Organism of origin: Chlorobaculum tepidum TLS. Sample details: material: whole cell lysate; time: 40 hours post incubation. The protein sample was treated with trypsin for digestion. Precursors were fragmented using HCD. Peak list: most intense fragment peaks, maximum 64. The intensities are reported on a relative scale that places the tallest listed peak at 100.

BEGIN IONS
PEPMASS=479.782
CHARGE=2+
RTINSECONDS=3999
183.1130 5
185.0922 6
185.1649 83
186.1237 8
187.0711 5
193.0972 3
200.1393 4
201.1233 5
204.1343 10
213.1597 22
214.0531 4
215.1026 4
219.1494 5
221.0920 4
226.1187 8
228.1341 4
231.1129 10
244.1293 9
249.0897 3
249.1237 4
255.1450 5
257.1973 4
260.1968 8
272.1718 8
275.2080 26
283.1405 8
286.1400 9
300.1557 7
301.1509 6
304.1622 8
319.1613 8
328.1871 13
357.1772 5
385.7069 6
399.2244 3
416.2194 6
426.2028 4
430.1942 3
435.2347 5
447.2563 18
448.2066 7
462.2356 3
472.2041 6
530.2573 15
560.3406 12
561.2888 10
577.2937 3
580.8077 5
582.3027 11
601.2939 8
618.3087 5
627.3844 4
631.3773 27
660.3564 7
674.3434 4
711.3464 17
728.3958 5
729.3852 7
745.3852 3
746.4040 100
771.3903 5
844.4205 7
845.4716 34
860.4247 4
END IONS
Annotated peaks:
y7	746.4040
a2	185.1649
y8	845.4716
y6	631.3773
y2	275.2080
b2	213.1597
y4	447.2563
b3	328.1871
y5	560.3406
VDA internal	286.1400
DK internal	244.1293
DAL internal	300.1557
y7-NH3	729.3852
GDK internal	301.1509
DA internal	187.0711
DALG internal	357.1772
y7-H2O	728.3958
VD internal	215.1026
y2-H2O	257.1973
b4	399.2244
Peptide: IVDALGDKK, secure
PTMs: none
Explained intensity: 59%
Protein match: Imidazoleglycerol-phosphate dehydratase (hisB, Q8KEF4)
Observed mass: 957.549 Da
Cleavage: one end was not made by the enzyme